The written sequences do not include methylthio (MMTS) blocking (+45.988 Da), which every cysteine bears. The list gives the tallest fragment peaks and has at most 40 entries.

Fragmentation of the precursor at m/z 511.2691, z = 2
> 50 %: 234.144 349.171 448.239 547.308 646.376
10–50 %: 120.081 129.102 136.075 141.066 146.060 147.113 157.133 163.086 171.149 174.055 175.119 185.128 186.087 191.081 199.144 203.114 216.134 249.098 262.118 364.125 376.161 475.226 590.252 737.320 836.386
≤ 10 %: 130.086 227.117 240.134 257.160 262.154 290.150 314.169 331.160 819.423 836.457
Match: GGAW(kyn)VVVDSK (prob. 90%)
Modifications: oxidation to kynurenine on W4; Formula: C45H72N12O15; Theoretical neutral mass: 1020.5240 Da; Precursor error: -0.4 ppm; Source protein: Uncharacterized protein (AXG93_399s1250, A0A176WL04); Position in protein: 1985-1994; Organism: Marchantia polymorpha; Order not shown by the fragments: G1-A3
Identified fragments:
| m/z | ion |
|---|---|
| 147.11 | y1 |
| 234.14 | y2 |
| 349.17 | y3 |
| 448.24 | y4 |
| 547.31 | y5 |
| 646.38 | y6 |
| 836.46 | y7 |
| 186.09 | b3 |
| 376.16 | b4 |
| 475.23 | b5 |
| 129.10 | y1-H2O |
| 130.09 | y1-NH3 |
| 216.13 | y2-H2O |
| 331.16 | y3-H2O |
| 819.42 | y7-NH3 |
| 171.15 | int VV-CO |
| 199.14 | int VV |
| 262.12 | int AW(kyn) |
| 262.15 | int W(kyn)V-CO |
| 290.15 | int W(kyn)V |
| 314.17 | int VVD |

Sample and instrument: The sample comes from Marchantia polymorpha. The proteins underwent trypsin digestion. Run on Orbitrap Exploris 480, fragmented with HCD.